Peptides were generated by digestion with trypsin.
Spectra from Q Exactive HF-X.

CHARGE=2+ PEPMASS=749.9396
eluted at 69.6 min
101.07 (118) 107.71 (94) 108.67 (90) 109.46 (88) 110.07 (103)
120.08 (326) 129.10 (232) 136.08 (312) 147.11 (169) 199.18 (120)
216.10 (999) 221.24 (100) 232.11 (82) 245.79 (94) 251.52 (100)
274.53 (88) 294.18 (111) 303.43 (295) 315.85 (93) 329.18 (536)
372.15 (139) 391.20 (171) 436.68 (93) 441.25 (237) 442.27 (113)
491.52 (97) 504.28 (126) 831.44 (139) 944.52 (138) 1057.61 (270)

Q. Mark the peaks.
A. Imm-F at 120.08, y1-H2O at 129.10, Imm-Y at 136.08, y1 at 147.11, b2 at 216.10, y2 at 294.18, b3 at 329.18, LNY internal at 391.20, y3 at 441.25, b4 at 442.27, LLNY internal at 504.28, y6 at 831.44, y7 at 944.52, y8 at 1057.61

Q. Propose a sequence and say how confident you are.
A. TNLILLNYIFFK
Conf.: secure
Could also be: none close

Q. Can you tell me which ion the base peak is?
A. At m/z 216.10 the ion is b2, which denotes the first 2 residues (TN), charge 1+.

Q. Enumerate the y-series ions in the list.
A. y1, y2, y3, y6, y7 and y8.

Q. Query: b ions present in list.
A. b2, b3 and b4.

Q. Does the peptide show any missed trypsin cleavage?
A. Missed cleavages: none.